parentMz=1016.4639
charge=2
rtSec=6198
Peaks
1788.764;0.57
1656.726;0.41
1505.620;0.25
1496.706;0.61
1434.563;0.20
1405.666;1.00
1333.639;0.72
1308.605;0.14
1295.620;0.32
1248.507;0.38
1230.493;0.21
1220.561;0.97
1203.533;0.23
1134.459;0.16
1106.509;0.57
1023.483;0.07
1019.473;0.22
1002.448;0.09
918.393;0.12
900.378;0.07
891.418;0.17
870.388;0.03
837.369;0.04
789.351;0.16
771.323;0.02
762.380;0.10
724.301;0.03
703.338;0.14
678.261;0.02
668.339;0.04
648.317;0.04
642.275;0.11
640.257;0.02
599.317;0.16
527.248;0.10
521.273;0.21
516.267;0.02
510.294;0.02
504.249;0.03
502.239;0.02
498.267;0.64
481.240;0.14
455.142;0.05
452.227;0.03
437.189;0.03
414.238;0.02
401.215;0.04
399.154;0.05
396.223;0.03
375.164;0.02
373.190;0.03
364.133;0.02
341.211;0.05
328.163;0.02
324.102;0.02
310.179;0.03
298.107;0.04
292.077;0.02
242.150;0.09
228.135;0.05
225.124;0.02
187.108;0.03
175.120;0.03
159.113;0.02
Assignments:
  298.107 y(2)
  399.154 y(3)
  527.248 y(4)
  642.275 y(5)
  789.351 y(6)
  918.393 y(7)
  1134.459 y(9)
  1248.507 y(10)
  1434.563 y(12)
  1505.620 y(13)
  187.108 b(2)
  414.238 b(4)
  771.323 y(6)-H2O
  900.378 y(7)-H2O
  1230.493 y(10)-H2O
  396.223 b(4)-H2O
  510.294 b(5)-NH3
  159.113 a(2)
Match: SVLNLADANSEEFDKTC(+47.98)K [leaning, 65%] or another sequence or form [doubtful, 35%]

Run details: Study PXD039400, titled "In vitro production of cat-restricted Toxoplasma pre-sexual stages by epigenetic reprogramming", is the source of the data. The study covers Homo sapiens and Toxoplasma gondii RH. Sample details: strain: RH AP2XII-1 mAID / AP2XI-2 mAID; material: infected human foreskin fibroblast cells; genotype: AP2XII-1 and AP2XI-2 conditional double knockdown (auxin-inducible degron); treatment: indole-3-acetic acid (AP2 depletion); time: 48 h; medium: DMEM with 10% fetal bovine serum. The protease used was trypsin. MS instrument: Q Exactive HF.